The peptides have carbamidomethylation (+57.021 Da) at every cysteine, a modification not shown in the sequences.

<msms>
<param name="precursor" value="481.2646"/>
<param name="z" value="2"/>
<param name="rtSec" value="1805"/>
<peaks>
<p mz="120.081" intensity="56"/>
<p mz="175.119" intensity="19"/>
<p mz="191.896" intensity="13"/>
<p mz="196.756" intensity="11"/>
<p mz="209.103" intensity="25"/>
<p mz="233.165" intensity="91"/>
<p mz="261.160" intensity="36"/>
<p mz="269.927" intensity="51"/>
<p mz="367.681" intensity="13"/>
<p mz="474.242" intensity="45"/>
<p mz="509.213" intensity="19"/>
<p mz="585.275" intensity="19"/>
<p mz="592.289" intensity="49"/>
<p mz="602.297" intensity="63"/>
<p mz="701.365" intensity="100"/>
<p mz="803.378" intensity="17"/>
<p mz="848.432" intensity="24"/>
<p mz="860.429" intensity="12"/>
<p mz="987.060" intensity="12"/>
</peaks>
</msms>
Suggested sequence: LFVQGNQR
Chance of being right: 0.99
Modified residues: none
Chemical formula: C42H68N14O12
Mass error: +0.6 ppm
Specificity: one end was not made by the enzyme
Explained peaks: 120.081 -> immonium F, 175.119 -> y1, 233.165 -> a2, 261.160 -> b2, 474.242 -> y4, 585.275 -> y5-NH3, 602.297 -> y5, 701.365 -> y6, 848.432 -> y7

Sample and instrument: The sample analysed here came from Homo sapiens. Kidney biopsies from children and adults with idiopathic nephrotic syndrome, classified as minimal change disease or focal segmental glomerulosclerosis across three age groups, were laser-microdissected into glomeruli and tubulointerstitium and analysed by label-free proteomics. The aim was to find proteomic patterns related to histological pattern and age. Sample details: material: laser-microdissected kidney biopsy tissue (FFPE); clinical group: idiopathic nephrotic syndrome. Proteins were proteolysed with trypsin. Instrument and fragmentation method: Orbitrap Exploris 480, HCD.